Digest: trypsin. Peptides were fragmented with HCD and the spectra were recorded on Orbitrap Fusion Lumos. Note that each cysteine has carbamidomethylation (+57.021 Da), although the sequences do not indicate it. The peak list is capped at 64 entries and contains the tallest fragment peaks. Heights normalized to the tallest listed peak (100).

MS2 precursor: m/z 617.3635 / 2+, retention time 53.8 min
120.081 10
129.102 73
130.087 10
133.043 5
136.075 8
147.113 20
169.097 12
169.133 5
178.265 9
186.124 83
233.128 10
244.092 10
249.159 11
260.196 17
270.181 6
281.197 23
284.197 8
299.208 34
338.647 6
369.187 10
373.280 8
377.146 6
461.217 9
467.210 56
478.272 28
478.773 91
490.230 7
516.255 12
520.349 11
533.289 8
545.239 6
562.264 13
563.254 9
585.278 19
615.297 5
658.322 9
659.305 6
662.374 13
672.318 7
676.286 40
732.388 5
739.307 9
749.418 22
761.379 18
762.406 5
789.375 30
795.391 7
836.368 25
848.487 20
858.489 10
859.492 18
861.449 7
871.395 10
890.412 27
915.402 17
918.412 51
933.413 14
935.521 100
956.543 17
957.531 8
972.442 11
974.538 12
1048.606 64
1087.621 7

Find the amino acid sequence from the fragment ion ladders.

Since the precursor at m/z 617.3635 has charge 2+, its neutral mass is 1232.712 Da.

y ions read from the C-terminal end; the starting point is water plus a proton (19.018):
y1 147.113: +128.095 = K
y2 260.196: +113.083 = L/I
y3 373.280: +113.084 = L/I
y4 520.349: +147.069 = F
y6 749.418: +229.069 = a gap that could be D + N
y7 848.487: +99.069 = V
y8 935.521: +87.034 = S
y9 1048.606: +113.085 = L/I
From: last y ion; to: whole peptide (MH+); difference: 185.11 = a gap that could be G + K

In the b series, reading runs from the N-terminus and begins at a proton (1.007):
b2 186.124: +185.117 = a gap that could be G + K
b3 299.208: +113.084 = L/I
b? 861.449: +562.241 = a gap of unknown composition
b? 974.538: +113.089 = L/I
b? 1087.621: +113.083 = L/I
Going from the last b ion to the whole peptide (MH+ minus water): 128.09 = K

Partial sequence: <185.117>LSV<229.069>FLLK. Any L could be I.

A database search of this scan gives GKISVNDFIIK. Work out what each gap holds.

The gap of 185.117 is GK, calculated 185.116.
The gap of 229.069 is ND, calculated 229.070.
Calculated mass 1232.713 Da; observed 1232.712 Da.

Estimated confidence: firm
Matched peaks: [(120.081, "F immonium"), (129.102, "y(1)-H2O"), (130.087, "y(1)-NH3"), (147.113, "y(1)"), (169.097, "b(2)-NH3"), (186.124, "b(2)"), (260.196, "y(2)"), (281.197, "b(3)-H2O"), (299.208, "b(3)"), (373.280, "y(3)"), (377.146, "int NDF"), (490.230, "int NDFI"), (520.349, "y(4)"), (732.388, "y(6)-NH3"), (749.418, "y(6)"), (848.487, "y(7)"), (861.449, "b(8)"), (935.521, "y(8)"), (974.538, "b(9)"), (1048.606, "y(9)"), (1087.621, "b(10)")]